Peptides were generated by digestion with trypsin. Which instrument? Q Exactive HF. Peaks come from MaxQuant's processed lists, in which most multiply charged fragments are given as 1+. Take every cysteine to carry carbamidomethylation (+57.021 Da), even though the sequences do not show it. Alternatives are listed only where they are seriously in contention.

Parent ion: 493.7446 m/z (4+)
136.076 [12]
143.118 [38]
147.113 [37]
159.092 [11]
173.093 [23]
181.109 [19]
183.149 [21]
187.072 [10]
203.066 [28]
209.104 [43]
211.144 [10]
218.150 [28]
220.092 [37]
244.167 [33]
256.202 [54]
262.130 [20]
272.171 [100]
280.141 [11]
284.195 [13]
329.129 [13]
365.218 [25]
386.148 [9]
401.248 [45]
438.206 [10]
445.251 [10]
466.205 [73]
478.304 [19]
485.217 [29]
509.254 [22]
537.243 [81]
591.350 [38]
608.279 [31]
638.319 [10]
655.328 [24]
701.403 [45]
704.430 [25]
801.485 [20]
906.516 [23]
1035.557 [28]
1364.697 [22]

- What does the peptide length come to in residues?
  It has 18 residues.

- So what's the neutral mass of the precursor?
  Result 1970.949 Da; calc: (m/z − 1.00728) × 4.

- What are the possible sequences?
  HAAEGAAAEEEWNKLFAK
Chance of being right: 99%

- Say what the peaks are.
  147.11 (y1); 159.09 (imm W); 181.11 (a2); 187.07 (internal EG); 209.10 (b2); 218.15 (y2); 262.13 (b3-H2O); 280.14 (b3); 365.22 (y3); 445.25 (y7-NH3(2+)); 466.21 (b5); 478.30 (y4); 537.24 (b6); 608.28 (b7); 638.32 (y10-H2O(2+)); 906.52 (y7); 1035.56 (y8); 1364.70 (y11)

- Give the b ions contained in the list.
  b2, b3, b5, b6 and b7.

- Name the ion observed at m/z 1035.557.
  Peak m/z 1035.557 -> y8: the last 8 residues (EWNKLFAK), charge 1+.